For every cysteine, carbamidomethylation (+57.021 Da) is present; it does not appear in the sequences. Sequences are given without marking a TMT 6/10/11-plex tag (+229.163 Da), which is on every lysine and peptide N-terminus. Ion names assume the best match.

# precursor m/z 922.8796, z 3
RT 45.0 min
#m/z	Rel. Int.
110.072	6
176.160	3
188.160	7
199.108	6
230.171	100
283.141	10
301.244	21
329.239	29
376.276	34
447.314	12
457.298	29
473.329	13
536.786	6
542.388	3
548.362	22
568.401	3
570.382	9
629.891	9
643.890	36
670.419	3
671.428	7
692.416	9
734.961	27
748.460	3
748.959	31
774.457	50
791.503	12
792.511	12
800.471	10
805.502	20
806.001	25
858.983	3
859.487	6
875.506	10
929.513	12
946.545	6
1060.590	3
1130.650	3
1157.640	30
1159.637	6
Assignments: int(TP) = 199.108, intact tag = 230.171, int(PGQ) = 283.141, a1 = 301.244, b1 = 329.239, y1 = 376.276, y2 = 447.314, b2 = 457.298, a3 = 542.388, y3 = 548.362, int(KPL) = 568.401, b3 = 570.382, b7++ = 643.890, b4 = 671.428, b8++ = 692.416, b9++ = 748.959, y5 = 774.457, b5 = 800.471, b10++ = 805.502, b10++ iso1 = 806.001, y6 = 875.506, b6 = 929.513, y8 = 1060.590, y9 = 1157.640
Candidate sequences:
1) VQITEEKPLLPGQTPETAK: very high, 99%
Mods: only the fixed ones; Molecular formula: C116[13C]12H215N26[15N]3O37; Explained intensity: 81%; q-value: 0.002; Measured neutral mass: 2765.617 Da; Residues whose order the peaks leave open: G12-Q13, P15-E16

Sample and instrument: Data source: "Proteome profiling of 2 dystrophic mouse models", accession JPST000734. Organism: Mus musculus. Conditions of this sample: strain: C57BL/6 background; material: tibialis anterior muscle; health: mixed: healthy and Duchenne muscular dystrophy models; time: 16 weeks of age; multiplexed genotypes: wild type, mdx, mdx52 (3 mice each); fraction: IEF fraction 69. The enzyme used for digestion was trypsin. Data were collected with HCD fragmentation on Q Exactive.